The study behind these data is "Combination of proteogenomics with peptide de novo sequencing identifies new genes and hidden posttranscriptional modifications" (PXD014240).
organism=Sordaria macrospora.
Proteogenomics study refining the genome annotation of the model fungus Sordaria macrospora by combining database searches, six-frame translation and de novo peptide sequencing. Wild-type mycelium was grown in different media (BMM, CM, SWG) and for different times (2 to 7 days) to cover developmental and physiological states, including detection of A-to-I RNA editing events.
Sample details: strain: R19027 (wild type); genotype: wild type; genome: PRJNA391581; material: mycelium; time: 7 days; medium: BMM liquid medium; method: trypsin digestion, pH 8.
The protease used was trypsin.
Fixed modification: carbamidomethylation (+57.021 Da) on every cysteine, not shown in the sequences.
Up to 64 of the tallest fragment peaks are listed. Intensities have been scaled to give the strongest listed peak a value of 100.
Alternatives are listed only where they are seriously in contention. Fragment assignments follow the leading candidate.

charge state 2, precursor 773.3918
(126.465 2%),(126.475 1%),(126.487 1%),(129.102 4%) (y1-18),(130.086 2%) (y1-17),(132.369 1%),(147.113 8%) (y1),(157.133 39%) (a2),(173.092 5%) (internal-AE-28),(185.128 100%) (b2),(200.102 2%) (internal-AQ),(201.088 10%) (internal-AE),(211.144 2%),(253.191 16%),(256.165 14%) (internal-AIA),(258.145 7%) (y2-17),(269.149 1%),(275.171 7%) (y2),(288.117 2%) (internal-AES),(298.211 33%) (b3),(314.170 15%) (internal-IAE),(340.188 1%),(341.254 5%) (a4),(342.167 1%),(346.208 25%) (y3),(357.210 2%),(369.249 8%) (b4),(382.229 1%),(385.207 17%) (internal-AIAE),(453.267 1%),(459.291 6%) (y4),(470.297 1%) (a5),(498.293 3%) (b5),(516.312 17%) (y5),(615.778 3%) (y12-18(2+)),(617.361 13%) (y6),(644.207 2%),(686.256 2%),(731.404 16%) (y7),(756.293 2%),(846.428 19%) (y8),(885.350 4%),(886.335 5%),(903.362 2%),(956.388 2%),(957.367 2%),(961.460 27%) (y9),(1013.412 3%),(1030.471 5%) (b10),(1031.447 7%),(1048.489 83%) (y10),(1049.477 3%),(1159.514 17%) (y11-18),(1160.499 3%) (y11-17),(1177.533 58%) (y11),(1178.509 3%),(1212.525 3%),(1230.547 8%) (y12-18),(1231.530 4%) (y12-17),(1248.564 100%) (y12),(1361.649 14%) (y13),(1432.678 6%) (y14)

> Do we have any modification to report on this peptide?
Negative.

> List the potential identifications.
IAIAESDDNTGLAQK (firm, 99%)

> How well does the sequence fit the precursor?
Using the theoretical m/z of 773.3914, one obtains an error of +0.5 ppm.

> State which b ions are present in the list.
b2, b3, b4, b5 and b10.